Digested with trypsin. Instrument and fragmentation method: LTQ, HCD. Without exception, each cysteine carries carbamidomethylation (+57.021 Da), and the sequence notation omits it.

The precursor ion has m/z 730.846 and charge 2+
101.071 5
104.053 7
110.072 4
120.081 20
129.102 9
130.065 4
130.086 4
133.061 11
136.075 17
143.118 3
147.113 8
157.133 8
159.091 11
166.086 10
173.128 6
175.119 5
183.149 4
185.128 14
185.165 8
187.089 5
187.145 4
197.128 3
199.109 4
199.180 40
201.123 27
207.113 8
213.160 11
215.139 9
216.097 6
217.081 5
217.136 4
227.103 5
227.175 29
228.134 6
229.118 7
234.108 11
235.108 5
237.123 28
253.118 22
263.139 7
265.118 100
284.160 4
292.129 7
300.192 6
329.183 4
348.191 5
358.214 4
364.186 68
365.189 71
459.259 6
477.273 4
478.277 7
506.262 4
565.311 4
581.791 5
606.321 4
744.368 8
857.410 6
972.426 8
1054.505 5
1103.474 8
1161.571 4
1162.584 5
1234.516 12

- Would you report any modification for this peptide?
  No, there is none to report.

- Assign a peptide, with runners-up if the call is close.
  LIMMDTSYDMIK
Confidence: 99%

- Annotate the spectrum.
    199.18 a2
  227.18 b2
  136.08 Imm-Y
  1234.52 y10
  129.10 y1-H2O
  147.11 y1
  972.43 y8
  1103.47 y9
  104.05 Imm-M
  857.41 y7
  506.26 y4
  130.09 y1-NH3
  358.21 b3

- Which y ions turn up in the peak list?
  y1, y4, y7, y8, y9 and y10.

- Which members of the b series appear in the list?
  b2 and b3.

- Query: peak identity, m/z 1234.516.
  m/z: 1234.516 | Ion: y10 | Description: the last 10 residues (MMDTSYDMIK), charge 1+